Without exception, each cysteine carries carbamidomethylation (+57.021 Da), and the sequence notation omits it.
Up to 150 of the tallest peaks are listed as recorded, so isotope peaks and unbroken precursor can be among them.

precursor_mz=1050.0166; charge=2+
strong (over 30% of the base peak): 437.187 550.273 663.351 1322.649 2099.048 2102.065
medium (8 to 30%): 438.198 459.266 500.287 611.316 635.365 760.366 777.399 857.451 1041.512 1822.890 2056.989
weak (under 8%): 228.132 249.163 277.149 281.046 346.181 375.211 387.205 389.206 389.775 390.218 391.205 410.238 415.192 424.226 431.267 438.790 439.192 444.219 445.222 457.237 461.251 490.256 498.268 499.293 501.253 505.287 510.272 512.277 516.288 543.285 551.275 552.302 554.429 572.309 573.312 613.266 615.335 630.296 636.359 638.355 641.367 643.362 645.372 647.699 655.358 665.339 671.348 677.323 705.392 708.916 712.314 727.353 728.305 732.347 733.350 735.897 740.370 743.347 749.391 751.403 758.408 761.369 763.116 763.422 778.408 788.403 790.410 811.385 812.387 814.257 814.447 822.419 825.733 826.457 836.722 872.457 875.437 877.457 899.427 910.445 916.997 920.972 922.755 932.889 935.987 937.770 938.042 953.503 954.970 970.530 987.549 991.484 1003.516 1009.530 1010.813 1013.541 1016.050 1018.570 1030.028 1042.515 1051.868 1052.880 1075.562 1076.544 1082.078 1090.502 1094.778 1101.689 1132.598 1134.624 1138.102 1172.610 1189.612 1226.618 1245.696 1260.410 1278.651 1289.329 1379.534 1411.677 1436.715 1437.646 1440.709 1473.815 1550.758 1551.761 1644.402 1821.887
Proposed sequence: YICILNPDTVVAEDTFTK
Probability correct: 0.90
Competing matches: n/a
Mods: only the fixed ones | Cleavages seen: 8 of 17 | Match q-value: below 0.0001 | Protein's organism: Flavobacterium johnsoniae | Observed mass: 2098.019 Da | Order not fixed by the main ion series: Y1-C3, P7-T9, A12-E13, D14-K18
Fragment matches: y5 611.316; y7 +AE 811.385; y8 +V 910.445; y9 +V 1009.530; y12 +PDT 1322.649; y13 +N 1436.715; b3 +YIC 437.187; b4 +I 550.273; b5 +L 663.351; b6 +N 777.399; b9 +PDT 1090.502; b10 +V 1189.612; b6-NH3 760.366; a2 249.163; a5 635.365; precursor-NH3++ 1041.512; precursor 2099.048; int ICI 387.205; int CILN 501.253; int PDTVV 512.277; b4 13C 551.275; b6-NH3 13C 761.369; b6 13C 778.408

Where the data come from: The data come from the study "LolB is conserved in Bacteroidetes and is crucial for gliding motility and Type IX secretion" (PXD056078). The specimen is from Flavobacterium johnsoniae. Peptides were generated by digestion with trypsin. Tandem mass spectra were obtained on timsTOF Pro.